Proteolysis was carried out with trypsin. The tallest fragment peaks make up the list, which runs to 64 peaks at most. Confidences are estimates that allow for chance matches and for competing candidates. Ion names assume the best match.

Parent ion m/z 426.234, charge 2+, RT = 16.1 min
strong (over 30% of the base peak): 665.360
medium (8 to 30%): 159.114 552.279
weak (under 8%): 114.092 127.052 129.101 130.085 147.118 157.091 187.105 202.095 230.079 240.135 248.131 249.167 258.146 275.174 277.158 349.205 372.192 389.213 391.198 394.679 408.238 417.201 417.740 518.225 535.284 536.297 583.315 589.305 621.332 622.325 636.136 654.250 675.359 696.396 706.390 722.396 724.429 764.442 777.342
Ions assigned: 129.101 y1-H2O; 130.085 y1-NH3; 159.114 a2; 187.105 b2; 258.146 y2-NH3; 275.174 y2; 372.192 y3-NH3; 389.213 y3; 391.198 int(LYN); 552.279 y4; 665.360 y5; 764.442 y6
Match: SVLYNQK
Estimated probability: 99%
Calculated monoisotopic mass: 850.4549 Da
Backbone bonds with an ion: 5 of 6
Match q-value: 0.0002
Precursor neutral mass: 850.453 Da
Order not shown by the fragments: Q6-K7